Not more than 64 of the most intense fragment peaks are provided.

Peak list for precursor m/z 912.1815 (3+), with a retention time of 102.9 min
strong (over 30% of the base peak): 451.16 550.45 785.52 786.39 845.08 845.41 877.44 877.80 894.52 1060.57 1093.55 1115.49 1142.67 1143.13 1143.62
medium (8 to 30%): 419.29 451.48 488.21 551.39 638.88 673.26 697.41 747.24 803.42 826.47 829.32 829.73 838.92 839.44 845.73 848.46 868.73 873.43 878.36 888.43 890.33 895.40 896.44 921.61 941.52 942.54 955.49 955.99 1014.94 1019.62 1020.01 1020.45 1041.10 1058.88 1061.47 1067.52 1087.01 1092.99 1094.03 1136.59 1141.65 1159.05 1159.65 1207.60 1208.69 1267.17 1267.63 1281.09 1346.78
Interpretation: (tmtpro)-HGLPVLPEEIGFTVDEFVK(tmtpro) (99%)
Modified residues: a TMTpro tag on the N-terminus and a TMTpro tag on K19 | Chemical formula: C116[13C]14H202N24[15N]4O35 | Theoretical neutral mass: 2733.5238 Da | Share of listed intensity explained: 22% | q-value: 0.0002 | Protein's organism: Streptomyces formicae
Assigned peaks: 451.16 y1, 550.45 y2, 551.39 y2+i, 638.88 b9(2+), 673.26 y9(2+), 697.41 y3, 826.47 y4, 848.46 b13(2+), 921.61 b6, 941.52 y5, 1019.62 b16(2+), 1093.55 b17(2+), 1141.65 y7, 1142.67 b18(2+)

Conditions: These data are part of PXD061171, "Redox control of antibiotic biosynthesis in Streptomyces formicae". The sample was prepared from Streptomyces formicae. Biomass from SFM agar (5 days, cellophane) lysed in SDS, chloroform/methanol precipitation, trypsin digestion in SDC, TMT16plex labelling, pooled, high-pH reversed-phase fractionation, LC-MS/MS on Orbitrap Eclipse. Conditions of this sample: material: whole-cell biomass; medium: SFM agar; time: 5 days growth. Digested with trypsin. Data were collected with CID fragmentation on Orbitrap Eclipse. MS2 resolution: low (0.5 m/z tolerance).